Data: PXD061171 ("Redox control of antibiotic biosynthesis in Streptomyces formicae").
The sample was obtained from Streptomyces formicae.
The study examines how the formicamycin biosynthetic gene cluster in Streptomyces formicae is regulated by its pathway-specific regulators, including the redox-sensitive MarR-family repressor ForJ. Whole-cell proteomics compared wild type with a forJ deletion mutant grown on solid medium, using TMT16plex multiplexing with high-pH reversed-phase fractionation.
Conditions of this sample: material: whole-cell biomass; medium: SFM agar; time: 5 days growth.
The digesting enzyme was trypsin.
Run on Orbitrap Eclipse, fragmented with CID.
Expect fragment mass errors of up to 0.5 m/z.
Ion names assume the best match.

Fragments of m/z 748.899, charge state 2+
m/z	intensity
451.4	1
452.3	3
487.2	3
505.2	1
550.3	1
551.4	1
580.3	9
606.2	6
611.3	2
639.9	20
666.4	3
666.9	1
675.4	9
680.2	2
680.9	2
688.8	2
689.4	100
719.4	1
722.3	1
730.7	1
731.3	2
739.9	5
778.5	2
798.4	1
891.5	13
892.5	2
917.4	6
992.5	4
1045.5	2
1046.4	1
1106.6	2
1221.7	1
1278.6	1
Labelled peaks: 606.2 y6, 917.4 y9 +PTI, 1045.5 y11 +GA, 452.3 b1 +(tmtpro)-F, 580.3 b3 +GA, 891.5 b6 +PTI, 992.5 b7 +T, 1106.6 b8 +N, 1278.6 b10 +DG, 487.2 y5-H2O, 739.9 precursor-H2O++, 892.5 b6 M+1, 1046.4 y11 M+1
ID: (tmtpro)-FGAPTITNDGVT
How sure: secure
Calculated monoisotopic mass: 1495.7843 Da | Share of listed intensity explained: 27% | Bonds covered: 6 of 11 | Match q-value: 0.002 | Observed mass: 1495.783 Da